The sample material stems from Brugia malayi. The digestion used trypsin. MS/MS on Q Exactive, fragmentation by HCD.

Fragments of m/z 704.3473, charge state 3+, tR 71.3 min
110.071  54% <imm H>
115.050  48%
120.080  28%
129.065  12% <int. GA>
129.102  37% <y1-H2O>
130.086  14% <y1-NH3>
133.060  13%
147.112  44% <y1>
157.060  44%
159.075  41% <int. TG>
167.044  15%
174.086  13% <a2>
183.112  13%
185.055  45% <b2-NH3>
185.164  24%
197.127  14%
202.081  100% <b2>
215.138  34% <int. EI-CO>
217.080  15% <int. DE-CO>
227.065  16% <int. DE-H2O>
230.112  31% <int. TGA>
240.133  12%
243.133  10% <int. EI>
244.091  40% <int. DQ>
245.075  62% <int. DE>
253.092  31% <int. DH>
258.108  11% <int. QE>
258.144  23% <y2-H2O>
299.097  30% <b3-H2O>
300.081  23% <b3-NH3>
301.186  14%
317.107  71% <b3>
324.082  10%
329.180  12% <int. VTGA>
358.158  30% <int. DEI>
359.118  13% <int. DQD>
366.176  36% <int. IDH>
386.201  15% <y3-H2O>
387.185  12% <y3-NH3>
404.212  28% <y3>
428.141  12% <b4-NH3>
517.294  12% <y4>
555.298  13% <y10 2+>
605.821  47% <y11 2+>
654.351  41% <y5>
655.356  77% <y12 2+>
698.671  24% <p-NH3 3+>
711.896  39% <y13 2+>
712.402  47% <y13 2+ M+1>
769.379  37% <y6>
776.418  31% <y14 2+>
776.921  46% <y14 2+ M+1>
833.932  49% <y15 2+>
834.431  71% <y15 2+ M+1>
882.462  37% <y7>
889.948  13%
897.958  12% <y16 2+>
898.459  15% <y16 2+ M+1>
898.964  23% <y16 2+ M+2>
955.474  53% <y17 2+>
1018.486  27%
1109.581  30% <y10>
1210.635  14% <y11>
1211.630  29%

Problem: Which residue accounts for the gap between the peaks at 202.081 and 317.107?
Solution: Spacing 115.026 -> aspartate (D), residue mass 115.027.

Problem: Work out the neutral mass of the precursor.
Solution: 2110.020 Da = 3 × (m/z − 1.00728).

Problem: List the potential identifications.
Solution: {"SNDQDEIVTGAVIDHIQEK": "99%"}

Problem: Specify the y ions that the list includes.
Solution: y1, y3, y4, y5, y6, y7, y10, y11, y12, y13, y14, y15, y16 and y17.

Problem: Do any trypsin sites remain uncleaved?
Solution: Count: 0.